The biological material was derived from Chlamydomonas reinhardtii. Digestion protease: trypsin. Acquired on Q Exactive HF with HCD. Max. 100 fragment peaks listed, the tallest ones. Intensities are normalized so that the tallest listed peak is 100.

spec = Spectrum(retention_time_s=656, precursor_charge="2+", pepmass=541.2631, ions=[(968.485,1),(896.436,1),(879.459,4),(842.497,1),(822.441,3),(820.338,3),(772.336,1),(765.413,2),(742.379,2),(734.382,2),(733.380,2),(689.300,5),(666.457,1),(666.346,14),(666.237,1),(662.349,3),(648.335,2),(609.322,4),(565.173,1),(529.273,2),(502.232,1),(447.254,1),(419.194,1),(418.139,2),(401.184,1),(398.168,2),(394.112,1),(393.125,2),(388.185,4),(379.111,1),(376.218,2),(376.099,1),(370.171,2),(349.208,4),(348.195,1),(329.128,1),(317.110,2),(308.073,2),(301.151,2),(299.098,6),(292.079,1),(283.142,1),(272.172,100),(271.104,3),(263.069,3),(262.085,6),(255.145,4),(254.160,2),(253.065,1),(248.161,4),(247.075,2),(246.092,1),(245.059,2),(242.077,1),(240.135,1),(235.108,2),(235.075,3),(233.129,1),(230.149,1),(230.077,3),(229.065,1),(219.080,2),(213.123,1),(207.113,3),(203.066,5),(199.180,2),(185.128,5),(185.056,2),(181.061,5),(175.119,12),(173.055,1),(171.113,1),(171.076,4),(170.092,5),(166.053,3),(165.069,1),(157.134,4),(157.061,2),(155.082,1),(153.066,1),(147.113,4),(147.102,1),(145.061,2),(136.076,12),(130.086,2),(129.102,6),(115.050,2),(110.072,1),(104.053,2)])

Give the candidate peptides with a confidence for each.
SN(+0.98)GGVGPYTTK
Match confidence: 0.98

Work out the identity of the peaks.
| m/z | ion |
|---|---|
| 147.113 | y1 |
| 248.161 | y2 |
| 349.208 | y3 |
| 609.322 | y5 |
| 666.346 | y6 |
| 765.413 | y7 |
| 822.441 | y8 |
| 879.459 | y9 |
| 203.066 | b2 |
| 317.110 | b4 |
| 129.102 | y1-H2O |
| 130.086 | y1-NH3 |
| 230.149 | y2-H2O |
| 648.335 | y6-H2O |
| 185.056 | b2-H2O |
| 242.077 | b3-H2O |
| 299.098 | b4-H2O |
| 398.168 | b5-H2O |
| 230.077 | internal N(+0.98)GG |
| 419.194 | internal GPYT |
| 136.076 | Y immonium |

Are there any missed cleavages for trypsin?
There are none.